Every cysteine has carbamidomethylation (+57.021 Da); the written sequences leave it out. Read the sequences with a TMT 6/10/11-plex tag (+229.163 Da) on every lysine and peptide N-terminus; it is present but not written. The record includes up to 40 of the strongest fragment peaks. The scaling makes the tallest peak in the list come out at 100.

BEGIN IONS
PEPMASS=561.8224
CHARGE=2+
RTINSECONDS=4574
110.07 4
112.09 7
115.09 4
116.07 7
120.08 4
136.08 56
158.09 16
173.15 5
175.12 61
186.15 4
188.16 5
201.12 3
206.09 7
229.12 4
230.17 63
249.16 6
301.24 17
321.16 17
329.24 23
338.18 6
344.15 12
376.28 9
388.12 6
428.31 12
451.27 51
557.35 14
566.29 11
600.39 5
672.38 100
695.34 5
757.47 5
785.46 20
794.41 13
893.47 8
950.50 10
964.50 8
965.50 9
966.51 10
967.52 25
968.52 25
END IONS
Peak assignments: {"175.12": "y1 +R", "338.18": "y2 +Y", "451.27": "y3 +L", "566.29": "y4 +D", "695.34": "y5 +E", "794.41": "y6 +V", "329.24": "b1 +V", "428.31": "b2 +V", "557.35": "b3 +E", "672.38": "b4 +D", "785.46": "b5 +L", "158.09": "y1-17", "321.16": "y2-17", "301.24": "a1", "757.47": "a5", "201.12": "internal VE-28", "229.12": "internal VE", "344.15": "internal VED", "112.09": "Imm-R-17", "136.08": "Imm-Y", "230.17": "whole tag"}
Best candidate: VVEDLYR
Conf.: 99%
Modifications: only the fixed ones
Calculated mass: 1121.6284 Da
Error: +1.7 ppm
Cleavages seen: 6 of 6
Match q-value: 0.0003
Source protein: Ribonucleoside-diphosphate reductase large chain 1 (RNR1, P21524)
Position in protein: 97-103
Order not fixed by the main ion series: none

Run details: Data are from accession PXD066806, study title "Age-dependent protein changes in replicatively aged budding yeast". The biological source of the sample is Saccharomyces cerevisiae. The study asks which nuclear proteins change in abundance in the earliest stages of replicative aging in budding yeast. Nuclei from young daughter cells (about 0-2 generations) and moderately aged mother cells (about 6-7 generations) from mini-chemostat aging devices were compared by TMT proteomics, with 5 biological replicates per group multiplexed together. Experimental condition: strain: BY4743 (diploid); material: isolated nuclei. Digestion protease: trypsin. Spectra from Q Exactive.